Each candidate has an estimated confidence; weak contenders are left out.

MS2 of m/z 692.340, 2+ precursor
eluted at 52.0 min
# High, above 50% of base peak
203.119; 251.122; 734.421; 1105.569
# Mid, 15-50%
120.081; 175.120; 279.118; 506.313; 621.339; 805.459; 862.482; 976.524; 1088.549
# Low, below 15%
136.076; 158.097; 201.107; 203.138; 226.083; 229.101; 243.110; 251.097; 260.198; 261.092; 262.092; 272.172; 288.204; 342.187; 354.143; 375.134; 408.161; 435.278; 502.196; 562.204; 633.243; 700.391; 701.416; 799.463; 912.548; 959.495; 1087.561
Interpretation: FMENGALDAFLR
Confidence: near certain
Molecular formula: C62H94N16O18S; Matched intensity: 75%; Bond coverage: 10 of 11; Neutral mass: 1382.665 Da; Residues the ladder does not order: F1-M2
Peak labels: 120.081: imm F, 175.120: y1+, 243.110: int(NGA), 251.122: a2+, 261.092: int(ME), 279.118: b2+, 288.204: y2+, 375.134: int(MEN), 408.161: b3+, 435.278: y3+, 506.313: y4+, 562.204: b5-NH3+, 621.339: y5+, 633.243: b6-NH3+, 734.421: y6+, 805.459: y7+, 862.482: y8+, 959.495: y9-NH3+, 976.524: y9+, 1087.561: y10-H2O+, 1088.549: y10-NH3+, 1105.569: y10+

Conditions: The sample derives from Homo sapiens. The fragments were produced by HCD.